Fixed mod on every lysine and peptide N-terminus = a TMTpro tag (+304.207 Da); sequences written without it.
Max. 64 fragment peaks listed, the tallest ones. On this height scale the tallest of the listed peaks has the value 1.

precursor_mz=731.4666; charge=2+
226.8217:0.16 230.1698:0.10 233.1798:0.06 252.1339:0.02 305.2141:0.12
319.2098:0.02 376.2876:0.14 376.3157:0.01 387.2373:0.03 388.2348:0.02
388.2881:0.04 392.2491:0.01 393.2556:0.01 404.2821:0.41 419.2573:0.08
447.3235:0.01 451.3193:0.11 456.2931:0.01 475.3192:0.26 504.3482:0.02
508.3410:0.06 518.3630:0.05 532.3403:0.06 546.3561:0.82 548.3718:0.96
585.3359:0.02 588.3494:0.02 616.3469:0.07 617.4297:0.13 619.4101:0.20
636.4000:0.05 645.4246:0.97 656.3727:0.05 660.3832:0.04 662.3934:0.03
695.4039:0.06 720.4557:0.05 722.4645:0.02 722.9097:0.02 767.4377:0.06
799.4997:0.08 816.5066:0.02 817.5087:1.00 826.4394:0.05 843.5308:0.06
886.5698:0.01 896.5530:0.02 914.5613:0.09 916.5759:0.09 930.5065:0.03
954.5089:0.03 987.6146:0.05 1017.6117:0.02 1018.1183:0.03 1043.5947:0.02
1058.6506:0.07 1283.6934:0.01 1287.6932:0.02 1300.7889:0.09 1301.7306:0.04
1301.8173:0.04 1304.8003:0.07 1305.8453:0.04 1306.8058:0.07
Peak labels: 817.5087: y5 | 645.4246: b4 | 548.3718: y2 | 546.3561: b3 | 404.2821: b1 | 475.3192: b2 | 619.4101: y3 | 376.2876: a1 | 617.4297: a4 | 305.2141: whole tag | 451.3193: y1 | 916.5759: y6 | 914.5613: b7 | 799.4997: y5-H2O | 1058.6506: y8 | 843.5308: b6 | 518.3630: a3 | 720.4557: y4 | 987.6146: y7 | 896.5530: b7-H2O | 722.4645: precursor-H2O++ | 886.5698: a7 | 447.3235: a2
Candidates:
* VAAVPTAPK [99%]
Bonds covered: 8 of 8; Source protein: Putative exported protein (Bd3088, Q6MIR2); Measured neutral mass: 1460.919 Da; Residues whose order the peaks leave open: none
Further peaks fit a co-eluting peptide: NLYMQGK [z=2] - 508.3410: y2 | 532.3403: b2 | 636.4000: y3 | 695.4039: b3 | 767.4377: y4 | 826.4394: b4 | 930.5065: y5

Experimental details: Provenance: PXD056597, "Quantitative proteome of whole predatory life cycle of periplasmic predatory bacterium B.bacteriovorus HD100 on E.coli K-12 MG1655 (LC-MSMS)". organism=Bdellovibrio bacteriovorus HD100. Sample conditions: strain: HD100 and K-12 MG1655; material: cell pellet; genotype: wild type; medium: Ca/HEPES buffer. The proteins underwent trypsin digestion. The mass spectrometer used for acquisition was Orbitrap Fusion Lumos.